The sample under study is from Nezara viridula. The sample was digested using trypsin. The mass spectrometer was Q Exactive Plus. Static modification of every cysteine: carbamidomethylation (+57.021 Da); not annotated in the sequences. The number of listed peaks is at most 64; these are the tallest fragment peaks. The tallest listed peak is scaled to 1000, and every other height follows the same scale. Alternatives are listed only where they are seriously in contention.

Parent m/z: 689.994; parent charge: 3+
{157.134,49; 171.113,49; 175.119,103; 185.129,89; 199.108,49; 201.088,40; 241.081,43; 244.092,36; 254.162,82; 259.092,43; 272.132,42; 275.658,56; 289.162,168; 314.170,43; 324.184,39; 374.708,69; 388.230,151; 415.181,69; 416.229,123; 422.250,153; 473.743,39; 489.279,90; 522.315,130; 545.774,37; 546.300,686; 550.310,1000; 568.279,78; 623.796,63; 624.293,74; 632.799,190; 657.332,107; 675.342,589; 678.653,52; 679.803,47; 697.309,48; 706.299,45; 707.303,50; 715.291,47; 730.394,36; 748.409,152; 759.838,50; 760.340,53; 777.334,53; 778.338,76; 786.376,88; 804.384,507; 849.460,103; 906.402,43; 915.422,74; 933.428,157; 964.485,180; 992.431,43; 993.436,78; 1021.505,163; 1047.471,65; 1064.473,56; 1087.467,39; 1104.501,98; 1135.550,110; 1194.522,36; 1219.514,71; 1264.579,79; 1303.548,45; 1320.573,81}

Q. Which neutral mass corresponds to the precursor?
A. The neutral mass is 2066.960 Da, from (m/z − 1.00728) × 3.

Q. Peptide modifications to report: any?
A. The answer is no.

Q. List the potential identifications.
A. {"RPPAQPTTDGNEEEGTVNR": "99%"}

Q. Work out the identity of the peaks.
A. b5+ 550.310, y5+ 546.300, y6+ 675.342, y7+ 804.384, b12++ 632.799, b9+ 964.485, y2+ 289.162, b10+ 1021.505, y8+ 933.428, b4+ 422.250, b7+ 748.409, y3+ 388.230, a5+ 522.315, b8-H2O++ 416.229, b11+ 1135.550, y6-H2O+ 657.332, y1+ 175.119, b8+ 849.460, y10+ 1104.501, y4+ 489.279, y7-H2O+ 786.376, b2+ 254.162, y12+ 1320.573, b11++ 568.279, b12-H2O++ 13C 624.293, y8-H2O+ 915.422, y11+ 1219.514, b7++ 374.708, int PTTD 415.181, y9+ 1047.471, b12-H2O++ 623.796, b5++ 275.658, y14++ 13C 760.340, y14++ 759.838, int PT 199.108, int PT-CO 171.113, y12-NH3+ 1303.548, int EE 259.092, int EE-H2O 241.081, y2-NH3+ 272.132, b9-H2O++ 473.743, y10-NH3+ 1087.467, b6++ 324.184, int NE 244.092, b7-H2O+ 730.394